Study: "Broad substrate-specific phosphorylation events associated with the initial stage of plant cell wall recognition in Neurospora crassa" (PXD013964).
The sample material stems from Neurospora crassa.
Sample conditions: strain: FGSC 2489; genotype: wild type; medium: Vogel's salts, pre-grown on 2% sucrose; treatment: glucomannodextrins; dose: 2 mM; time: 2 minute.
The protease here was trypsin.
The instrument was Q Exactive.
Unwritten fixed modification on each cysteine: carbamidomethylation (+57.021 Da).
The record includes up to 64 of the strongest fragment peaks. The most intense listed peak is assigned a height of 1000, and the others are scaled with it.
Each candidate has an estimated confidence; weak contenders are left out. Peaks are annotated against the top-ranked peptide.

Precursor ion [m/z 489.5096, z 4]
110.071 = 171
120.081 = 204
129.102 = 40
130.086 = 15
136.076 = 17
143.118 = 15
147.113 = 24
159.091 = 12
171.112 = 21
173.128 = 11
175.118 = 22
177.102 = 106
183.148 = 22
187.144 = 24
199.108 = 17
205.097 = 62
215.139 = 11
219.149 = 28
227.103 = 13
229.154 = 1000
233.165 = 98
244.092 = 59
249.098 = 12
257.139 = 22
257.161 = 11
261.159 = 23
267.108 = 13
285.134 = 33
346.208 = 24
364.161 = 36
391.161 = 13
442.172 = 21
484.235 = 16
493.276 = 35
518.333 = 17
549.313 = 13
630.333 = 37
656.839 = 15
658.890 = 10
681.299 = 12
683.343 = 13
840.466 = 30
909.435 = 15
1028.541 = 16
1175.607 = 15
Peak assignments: 147.113: y1, 346.208: y3, 493.276: y4, 630.333: y5, 840.466: y7, 1028.541: y9, 1175.607: y10, 656.839: y11++, 171.112: b2, 129.102: y1-H2O, 130.086: y1-NH3, 257.161: y2-H2O, 143.118: a2, 364.161: PEH internal, 110.071: immonium H, 120.081: immonium F
Leading candidate: IGFVPEHFSTPIHFAQK
Estimated confidence: 0.99
Modified residues: none
Molecular formula: C94H135N23O23
Explained intensity: 29%
Cleavages seen: 9 of 16
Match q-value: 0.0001
From protein: Ca3427-like PBP 2 domain-containing protein (NCU07738, Q7S0V4)
Position in protein: 9-25
Organism: Neurospora crassa
Order not fixed by the main ion series: I1-G2, F3-E6, S9-T10, P11-I12, A15-Q16